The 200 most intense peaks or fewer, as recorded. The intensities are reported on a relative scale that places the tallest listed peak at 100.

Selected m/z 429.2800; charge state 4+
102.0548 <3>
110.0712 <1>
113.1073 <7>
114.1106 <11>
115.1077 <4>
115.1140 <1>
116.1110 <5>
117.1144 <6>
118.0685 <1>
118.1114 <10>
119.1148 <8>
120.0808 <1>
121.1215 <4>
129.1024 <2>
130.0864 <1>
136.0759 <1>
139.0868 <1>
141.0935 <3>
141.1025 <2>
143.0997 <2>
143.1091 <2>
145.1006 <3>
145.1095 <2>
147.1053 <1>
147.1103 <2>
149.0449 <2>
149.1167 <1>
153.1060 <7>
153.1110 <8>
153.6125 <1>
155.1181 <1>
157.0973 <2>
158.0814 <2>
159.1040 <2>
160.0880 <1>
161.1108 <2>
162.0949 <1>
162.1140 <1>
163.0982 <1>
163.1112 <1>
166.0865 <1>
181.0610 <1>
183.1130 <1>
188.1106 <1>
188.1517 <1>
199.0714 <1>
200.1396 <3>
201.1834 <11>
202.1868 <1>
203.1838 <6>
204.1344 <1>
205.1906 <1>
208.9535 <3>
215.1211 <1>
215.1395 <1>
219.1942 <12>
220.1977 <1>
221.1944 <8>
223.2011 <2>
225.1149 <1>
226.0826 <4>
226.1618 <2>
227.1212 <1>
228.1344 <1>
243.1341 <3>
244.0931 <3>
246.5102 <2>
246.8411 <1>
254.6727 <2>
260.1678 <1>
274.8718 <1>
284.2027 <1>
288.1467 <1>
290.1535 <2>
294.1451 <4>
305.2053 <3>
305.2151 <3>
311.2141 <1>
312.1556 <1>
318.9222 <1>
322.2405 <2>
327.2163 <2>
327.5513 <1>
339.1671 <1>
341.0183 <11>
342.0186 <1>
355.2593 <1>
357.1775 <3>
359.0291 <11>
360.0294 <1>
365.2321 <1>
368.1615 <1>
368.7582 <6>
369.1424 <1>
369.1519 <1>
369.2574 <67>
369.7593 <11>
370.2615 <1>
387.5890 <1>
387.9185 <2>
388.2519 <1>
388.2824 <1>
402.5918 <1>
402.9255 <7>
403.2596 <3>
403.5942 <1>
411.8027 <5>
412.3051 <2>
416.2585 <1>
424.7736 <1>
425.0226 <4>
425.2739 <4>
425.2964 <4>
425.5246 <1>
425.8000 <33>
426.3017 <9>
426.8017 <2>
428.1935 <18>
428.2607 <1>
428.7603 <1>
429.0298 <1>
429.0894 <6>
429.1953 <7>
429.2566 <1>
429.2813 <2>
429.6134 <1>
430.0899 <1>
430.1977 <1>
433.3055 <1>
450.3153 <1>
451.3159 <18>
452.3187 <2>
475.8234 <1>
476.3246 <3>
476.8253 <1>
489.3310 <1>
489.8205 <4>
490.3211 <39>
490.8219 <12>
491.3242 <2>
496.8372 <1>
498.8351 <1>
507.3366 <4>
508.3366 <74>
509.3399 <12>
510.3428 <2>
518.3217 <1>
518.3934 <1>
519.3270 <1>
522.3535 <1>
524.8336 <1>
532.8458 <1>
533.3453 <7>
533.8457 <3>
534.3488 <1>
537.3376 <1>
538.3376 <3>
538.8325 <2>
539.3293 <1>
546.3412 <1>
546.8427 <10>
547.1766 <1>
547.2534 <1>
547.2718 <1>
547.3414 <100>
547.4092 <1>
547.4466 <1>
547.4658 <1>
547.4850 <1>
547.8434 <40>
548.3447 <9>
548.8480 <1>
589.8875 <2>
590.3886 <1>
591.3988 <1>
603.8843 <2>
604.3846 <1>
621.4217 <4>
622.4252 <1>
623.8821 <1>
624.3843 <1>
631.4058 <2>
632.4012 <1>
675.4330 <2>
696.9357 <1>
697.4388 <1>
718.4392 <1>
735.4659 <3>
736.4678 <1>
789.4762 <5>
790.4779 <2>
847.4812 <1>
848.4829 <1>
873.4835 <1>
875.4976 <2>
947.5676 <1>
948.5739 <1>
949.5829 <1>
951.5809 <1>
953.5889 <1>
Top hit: [iTRAQ8plex]-K[iTRAQ8plex]IENIGK[iTRAQ8plex] (98%)
Chemical formula: C56[13C]21H136N19[15N]3O20 | Monoisotopic mass: 1713.0917 Da | Backbone bonds with an ion: 6 of 6 | Measured neutral mass: 1713.091 Da | Order not shown by the fragments: none
Matched peaks: 451.32: y1 +K[iTRAQ8plex], 226.16: y1++, 508.34: y2 +G, 254.67: y2++, 621.42: y3 +I, 311.21: y3++, 735.47: y4 +N, 369.26: b1++ +[iTRAQ8plex]-K[iTRAQ8plex], 425.80: b2++ +I, 490.32: b3++ +E, 547.34: b4++ +N, 603.88: b5++ +I, 632.40: b6++ +G, 433.31: y1-H2O, 718.44: y4-NH3, 847.48: y5-NH3, 538.34: b4-H2O++, 538.83: b4-NH3++, 623.88: b6-NH3++, 424.77: precursor-H2O++++, 425.02: precursor-NH3++++, 429.28: precursor++++, 200.14: internal-NI-CO, 215.14: internal-IE-CO, 226.08: internal-EN-H2O, 228.13: internal-NI, 243.13: internal-IE, 244.09: internal-EN, 339.17: internal-IEN-H2O, 357.18: internal-IEN, 102.05: immonium E, 305.22: intact tag, 113.11: reporter ion, 114.11: reporter ion, 115.11: reporter ion, 115.11: reporter ion, 116.11: reporter ion, 117.11: reporter ion, 118.11: reporter ion, 119.11: reporter ion, 121.12: reporter ion, 369.76: b1++ isotope, 370.26: b1++ 2nd isotope, 425.27: precursor-NH3++++ isotope, 425.52: precursor-NH3++++ 2nd isotope, 426.30: b2++ isotope, 426.80: b2++ 2nd isotope, 452.32: y1 isotope, 490.82: b3++ isotope, 491.32: b3++ 2nd isotope, 509.34: y2 isotope, 510.34: y2 2nd isotope, 539.33: b4-NH3++ isotope, 604.38: b5++ isotope, 622.43: y3 isotope, 624.38: b6-NH3++ isotope, 736.47: y4 isotope, 848.48: y5-NH3 isotope

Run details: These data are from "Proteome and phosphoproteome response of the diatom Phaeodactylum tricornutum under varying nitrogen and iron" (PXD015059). The specimen is from Phaeodactylum tricornutum. Sample conditions: material: cells; fraction: fraction 4. Acquisition was done on LTQ Orbitrap Velos.